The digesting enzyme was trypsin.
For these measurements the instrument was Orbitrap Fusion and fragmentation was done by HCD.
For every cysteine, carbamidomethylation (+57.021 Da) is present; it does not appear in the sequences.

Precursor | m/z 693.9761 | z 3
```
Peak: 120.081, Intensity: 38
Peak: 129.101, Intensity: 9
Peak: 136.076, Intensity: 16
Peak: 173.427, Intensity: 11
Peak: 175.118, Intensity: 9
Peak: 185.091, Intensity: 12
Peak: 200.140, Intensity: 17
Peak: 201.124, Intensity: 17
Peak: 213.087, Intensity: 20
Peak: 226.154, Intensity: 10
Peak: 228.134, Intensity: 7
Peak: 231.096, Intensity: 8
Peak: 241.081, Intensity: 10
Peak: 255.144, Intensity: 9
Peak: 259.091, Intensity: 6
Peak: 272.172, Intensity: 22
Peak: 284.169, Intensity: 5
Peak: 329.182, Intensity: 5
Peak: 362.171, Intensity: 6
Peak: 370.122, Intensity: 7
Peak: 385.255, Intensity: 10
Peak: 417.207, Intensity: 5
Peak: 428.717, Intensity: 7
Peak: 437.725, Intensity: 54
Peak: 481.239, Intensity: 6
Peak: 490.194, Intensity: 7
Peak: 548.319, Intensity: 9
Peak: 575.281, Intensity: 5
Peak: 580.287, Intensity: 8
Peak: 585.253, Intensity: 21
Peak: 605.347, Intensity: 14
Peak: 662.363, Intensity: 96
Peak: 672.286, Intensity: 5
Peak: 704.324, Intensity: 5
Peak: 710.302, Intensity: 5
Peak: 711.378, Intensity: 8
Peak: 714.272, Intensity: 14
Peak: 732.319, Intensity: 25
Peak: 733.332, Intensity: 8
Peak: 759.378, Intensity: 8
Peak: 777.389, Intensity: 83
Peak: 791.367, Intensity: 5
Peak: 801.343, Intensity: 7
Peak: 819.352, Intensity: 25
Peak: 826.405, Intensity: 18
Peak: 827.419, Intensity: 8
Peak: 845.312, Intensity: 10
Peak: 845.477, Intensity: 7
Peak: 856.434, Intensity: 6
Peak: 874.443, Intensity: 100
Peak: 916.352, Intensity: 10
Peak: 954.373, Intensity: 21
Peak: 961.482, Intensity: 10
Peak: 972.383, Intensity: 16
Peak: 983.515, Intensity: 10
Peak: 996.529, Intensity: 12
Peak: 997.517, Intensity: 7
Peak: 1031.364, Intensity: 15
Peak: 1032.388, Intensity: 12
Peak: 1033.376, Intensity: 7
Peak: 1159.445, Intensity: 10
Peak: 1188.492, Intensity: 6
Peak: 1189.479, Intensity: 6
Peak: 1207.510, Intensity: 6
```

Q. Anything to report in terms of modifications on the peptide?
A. No, none to report.

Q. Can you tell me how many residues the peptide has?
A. 18 residues.

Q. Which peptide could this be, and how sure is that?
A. EEEPKDEDFSPDGGYIPR
P(correct): 0.99

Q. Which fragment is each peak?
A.
120.081,imm(F)
136.076,imm(Y)
175.118,y1
185.091,int. SP
213.087,int. PD
226.154,int. PK
231.096,a2
241.081,b2-H2O
255.144,y2-NH3
259.091,b2
272.172,y2
370.122,b3-H2O
385.255,y3
428.717,y8-H2O++
437.725,y8++
481.239,y9++
490.194,int. PDGGY
548.319,y4
585.253,int. PKDED
605.347,y5
662.363,y6
710.302,b6-H2O
732.319,int. PKDEDF
759.378,y7-H2O
777.389,y7
856.434,y8-H2O
874.443,y8
954.373,b8-H2O
961.482,y9
972.383,b8